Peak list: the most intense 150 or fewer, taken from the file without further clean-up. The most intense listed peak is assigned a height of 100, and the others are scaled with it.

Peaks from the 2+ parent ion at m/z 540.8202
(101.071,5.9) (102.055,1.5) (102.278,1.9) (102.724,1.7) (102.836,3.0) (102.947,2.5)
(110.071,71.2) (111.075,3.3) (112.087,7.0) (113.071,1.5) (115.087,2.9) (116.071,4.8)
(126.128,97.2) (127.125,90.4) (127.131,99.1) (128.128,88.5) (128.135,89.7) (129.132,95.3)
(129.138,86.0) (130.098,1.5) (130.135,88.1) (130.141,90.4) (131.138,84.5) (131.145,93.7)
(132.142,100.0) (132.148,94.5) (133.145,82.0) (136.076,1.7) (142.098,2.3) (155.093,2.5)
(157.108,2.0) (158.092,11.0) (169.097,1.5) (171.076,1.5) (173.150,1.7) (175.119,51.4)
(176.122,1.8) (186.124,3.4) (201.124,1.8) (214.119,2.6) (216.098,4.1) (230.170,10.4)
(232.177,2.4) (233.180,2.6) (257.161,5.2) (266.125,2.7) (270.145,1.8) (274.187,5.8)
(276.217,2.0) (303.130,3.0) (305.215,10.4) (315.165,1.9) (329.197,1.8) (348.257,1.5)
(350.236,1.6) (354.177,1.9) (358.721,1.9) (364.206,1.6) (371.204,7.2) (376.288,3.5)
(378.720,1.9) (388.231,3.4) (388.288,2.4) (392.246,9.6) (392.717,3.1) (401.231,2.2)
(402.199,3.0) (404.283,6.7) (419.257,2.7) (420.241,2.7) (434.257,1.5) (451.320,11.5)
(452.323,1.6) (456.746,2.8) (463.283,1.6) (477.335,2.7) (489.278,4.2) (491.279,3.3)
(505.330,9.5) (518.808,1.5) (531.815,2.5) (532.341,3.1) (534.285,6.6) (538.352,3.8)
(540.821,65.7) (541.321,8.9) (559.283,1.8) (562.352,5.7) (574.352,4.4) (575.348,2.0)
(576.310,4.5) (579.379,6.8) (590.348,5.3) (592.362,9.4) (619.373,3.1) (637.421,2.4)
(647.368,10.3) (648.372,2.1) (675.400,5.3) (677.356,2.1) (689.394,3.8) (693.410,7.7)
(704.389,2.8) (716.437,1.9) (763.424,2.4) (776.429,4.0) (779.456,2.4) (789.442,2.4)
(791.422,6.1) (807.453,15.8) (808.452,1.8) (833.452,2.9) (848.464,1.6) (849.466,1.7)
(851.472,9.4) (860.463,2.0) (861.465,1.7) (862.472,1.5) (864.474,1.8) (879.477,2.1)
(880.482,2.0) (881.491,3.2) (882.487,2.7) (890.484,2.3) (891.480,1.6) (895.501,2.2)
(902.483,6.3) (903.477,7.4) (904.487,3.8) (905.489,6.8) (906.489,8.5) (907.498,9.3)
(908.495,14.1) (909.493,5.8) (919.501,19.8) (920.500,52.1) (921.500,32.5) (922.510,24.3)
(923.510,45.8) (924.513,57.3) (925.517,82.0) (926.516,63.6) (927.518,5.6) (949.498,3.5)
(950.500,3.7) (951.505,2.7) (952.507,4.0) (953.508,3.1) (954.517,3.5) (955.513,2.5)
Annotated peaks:
tag reporter 132.14
tag reporter 127.13
tag reporter 126.13
tag reporter 129.13
tag reporter 132.15
tag reporter 131.15
tag reporter 130.14
tag reporter 127.13
tag reporter 128.14
tag reporter 128.13
tag reporter 130.14
tag reporter 129.14
tag reporter 131.14
tag reporter 133.15
parent²⁺ 540.82
y1 175.12
b5 807.45
y1-NH3 158.09
cleaved tag 305.22
b1 392.25
b2 505.33
b3 592.36
parent²⁺ iso1 541.32
b4 693.41
y3-NH3 371.20
imm. R-NH3 112.09
y2 274.19
b4-H2O 675.40
y2-NH3 257.16
y5 576.31
b3-H2O 574.35
y4 489.28
y6 689.39
y3 388.23
internal STNV 402.20
internal STN 303.13
a2 477.34
parent-H2O²⁺ 531.82
a5 779.46
b5-H2O 789.44
y1-H2O 157.11
internal TNV 315.17
y1 iso1 176.12
b5 iso1 808.45
y5-NH3 559.28
Assignment: [TMTpro]-SISTNVR, 99%
Modifications: a TMTpro tag on the N-terminus | Calculated monoisotopic mass: 1079.6260 Da | Precursor error: -0.1 ppm | Matched intensity: 67% | Taxon: Mus musculus | Measured neutral mass: 1079.626 Da

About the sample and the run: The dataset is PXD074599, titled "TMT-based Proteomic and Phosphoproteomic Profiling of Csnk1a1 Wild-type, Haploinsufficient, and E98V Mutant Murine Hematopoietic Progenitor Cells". The sample was taken from Mus musculus. Sample conditions: material: hematopoietic progenitor cells; extract: total proteome; mixed genotypes: Csnk1a1 wild type, heterozygous floxed, haploinsufficient, E98V mutant; fraction: 28. Digestion enzyme: trypsin. Fragmentation by HCD; spectra measured on Orbitrap Exploris 480.